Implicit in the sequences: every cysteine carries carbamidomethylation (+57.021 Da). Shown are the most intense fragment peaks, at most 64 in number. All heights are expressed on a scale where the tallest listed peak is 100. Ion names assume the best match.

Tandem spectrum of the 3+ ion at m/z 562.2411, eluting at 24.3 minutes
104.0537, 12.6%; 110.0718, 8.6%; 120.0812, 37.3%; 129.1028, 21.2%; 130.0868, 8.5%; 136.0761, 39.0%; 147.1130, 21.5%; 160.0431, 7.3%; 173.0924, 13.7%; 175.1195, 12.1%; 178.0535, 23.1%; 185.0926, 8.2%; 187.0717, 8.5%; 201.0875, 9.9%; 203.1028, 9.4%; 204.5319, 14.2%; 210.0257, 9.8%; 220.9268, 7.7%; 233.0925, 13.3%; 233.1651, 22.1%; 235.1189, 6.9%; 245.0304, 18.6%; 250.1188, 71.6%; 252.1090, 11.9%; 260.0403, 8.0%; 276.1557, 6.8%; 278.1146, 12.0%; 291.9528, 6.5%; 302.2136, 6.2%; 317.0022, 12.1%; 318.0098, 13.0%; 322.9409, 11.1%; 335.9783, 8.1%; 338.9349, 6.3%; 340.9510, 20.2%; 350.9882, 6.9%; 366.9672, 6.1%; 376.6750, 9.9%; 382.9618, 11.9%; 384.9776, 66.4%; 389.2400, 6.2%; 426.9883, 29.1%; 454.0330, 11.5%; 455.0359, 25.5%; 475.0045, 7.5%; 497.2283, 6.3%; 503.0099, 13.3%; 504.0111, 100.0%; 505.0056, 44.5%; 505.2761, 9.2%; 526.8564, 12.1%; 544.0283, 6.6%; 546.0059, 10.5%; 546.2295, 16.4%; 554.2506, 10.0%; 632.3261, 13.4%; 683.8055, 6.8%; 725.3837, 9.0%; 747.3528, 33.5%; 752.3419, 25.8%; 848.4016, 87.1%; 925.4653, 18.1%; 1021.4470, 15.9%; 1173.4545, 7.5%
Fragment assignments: 147.1130 (y1), 752.3419 (y6), 376.6750 (y6^2), 1173.4545 (y9), 129.1028 (y1-H2O), 130.0868 (y1-NH3), 233.1651 (a2), 110.0718 (H immonium), 120.0812 (F immonium), 136.0761 (Y immonium)
Proposed peptides:
#1 FINHCCTPNCYAK (prob. 90%)
Bonds covered: 3 of 12
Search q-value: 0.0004
Order taken from the database: F1-H4, C5-T7, P8-A12

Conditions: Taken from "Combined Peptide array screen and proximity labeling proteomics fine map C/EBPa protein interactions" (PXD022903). organism=Homo sapiens. Sample conditions: strain: NB4; material: cells; extract: neutravidin pulldown of biotinylated proteins; method: BioID, label-free DDA, Q Exactive HF-X. Digest: trypsin. How were the ions fragmented? By HCD.